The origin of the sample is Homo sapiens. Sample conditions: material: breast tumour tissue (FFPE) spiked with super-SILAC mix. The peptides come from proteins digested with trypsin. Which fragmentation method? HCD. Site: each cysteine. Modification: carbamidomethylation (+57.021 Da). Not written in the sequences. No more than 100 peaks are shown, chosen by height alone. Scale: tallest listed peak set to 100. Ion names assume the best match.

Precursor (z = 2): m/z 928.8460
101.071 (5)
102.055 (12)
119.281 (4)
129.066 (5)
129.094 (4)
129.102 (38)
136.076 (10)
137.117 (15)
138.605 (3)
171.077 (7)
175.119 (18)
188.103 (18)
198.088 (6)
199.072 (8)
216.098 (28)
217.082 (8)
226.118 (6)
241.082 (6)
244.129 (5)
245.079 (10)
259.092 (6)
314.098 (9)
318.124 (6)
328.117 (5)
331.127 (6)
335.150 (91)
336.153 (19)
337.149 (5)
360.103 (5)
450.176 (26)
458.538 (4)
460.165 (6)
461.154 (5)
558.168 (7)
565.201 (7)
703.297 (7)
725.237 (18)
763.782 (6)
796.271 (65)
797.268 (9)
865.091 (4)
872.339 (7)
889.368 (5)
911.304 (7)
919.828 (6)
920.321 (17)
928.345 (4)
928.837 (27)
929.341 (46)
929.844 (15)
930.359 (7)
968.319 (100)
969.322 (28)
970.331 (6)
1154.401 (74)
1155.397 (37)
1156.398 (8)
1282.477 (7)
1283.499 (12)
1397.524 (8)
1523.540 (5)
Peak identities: 175.119: y1; 335.150: y2; 450.176: y3; 565.201: y4; 725.237: y5; 796.271: y6; 911.304: y7; 968.319: y8; 1154.401: y9; 1397.524: y11; 763.782: y12 2+; 216.098: b2; 331.127: b3; 460.165: b4; 703.297: b6; 889.368: b7; 318.124: y2-NH3; 198.088: b2-H2O; 199.072: b2-NH3; 314.098: b3-NH3; 558.168: b5-NH3; 872.339: b7-NH3; 188.103: a2; 919.828: p-H2O 2+; 920.321: p-NH3 2+; 217.082: internal TD; 244.129: internal DK; 245.079: internal DE; 360.103: internal DED; 461.154: internal TDED; 102.055: Imm-E; 336.153: y2 isotope; 797.268: y6 isotope; 969.322: y8 isotope; 970.331: y8 2nd isotope; 1155.397: y9 isotope; 1156.398: y9 2nd isotope
Top candidate: NTDEDKWGDACDN(+0.98)CR - 0.99
Mods: deamidation on N13; Molecular formula: C71H105N23O32S2; Precursor error: +2.0 ppm; Protein's organism: Homo sapiens; Order not shown by the fragments: N1-T2, D5-K6